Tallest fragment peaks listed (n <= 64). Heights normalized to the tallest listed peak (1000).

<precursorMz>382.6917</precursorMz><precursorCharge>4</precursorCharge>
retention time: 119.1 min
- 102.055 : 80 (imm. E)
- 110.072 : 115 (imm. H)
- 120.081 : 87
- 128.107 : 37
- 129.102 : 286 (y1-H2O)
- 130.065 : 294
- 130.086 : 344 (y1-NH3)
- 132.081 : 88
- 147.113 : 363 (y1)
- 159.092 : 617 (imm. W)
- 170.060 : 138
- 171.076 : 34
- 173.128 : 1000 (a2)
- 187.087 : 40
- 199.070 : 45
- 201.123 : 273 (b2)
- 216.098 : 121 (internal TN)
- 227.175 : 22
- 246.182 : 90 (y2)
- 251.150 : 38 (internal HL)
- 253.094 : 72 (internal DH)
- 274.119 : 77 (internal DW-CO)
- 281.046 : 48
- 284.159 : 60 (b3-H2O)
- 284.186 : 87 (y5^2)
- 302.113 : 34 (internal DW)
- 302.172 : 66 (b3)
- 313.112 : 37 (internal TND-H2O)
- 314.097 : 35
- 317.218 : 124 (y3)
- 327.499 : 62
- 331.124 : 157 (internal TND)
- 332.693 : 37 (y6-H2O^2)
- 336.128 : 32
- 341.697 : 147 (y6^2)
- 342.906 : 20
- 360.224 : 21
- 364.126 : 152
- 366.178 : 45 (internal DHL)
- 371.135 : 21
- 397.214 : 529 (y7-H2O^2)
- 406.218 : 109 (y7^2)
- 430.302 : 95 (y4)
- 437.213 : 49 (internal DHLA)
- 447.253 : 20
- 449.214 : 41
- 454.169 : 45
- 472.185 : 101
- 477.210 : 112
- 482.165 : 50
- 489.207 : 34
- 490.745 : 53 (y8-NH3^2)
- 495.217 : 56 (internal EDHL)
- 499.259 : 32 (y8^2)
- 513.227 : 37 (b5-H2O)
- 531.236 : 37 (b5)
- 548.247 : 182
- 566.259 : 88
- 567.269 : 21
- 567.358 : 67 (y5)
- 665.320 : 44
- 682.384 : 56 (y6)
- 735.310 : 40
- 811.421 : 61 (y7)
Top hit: SLTNDWEDHLAVK
Certainty: 99%
Lower-ranked matches: n/a
Molecular formula: C67H102N18O23 | Monoisotopic mass: 1526.7365 Da | Error: +0.8 ppm | Explained intensity: 74% | Bond coverage: 10 of 12 | Measured neutral mass: 1526.738 Da | Residues whose order the peaks leave open: S1-L2, N4-D5

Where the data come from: The biological material was derived from Homo sapiens. The sample: material: colorectal tissue, microdissected cells (FFPE); clinical group: adenoma. Peptides were produced with trypsin as the protease. The peptide ions were fragmented by HCD.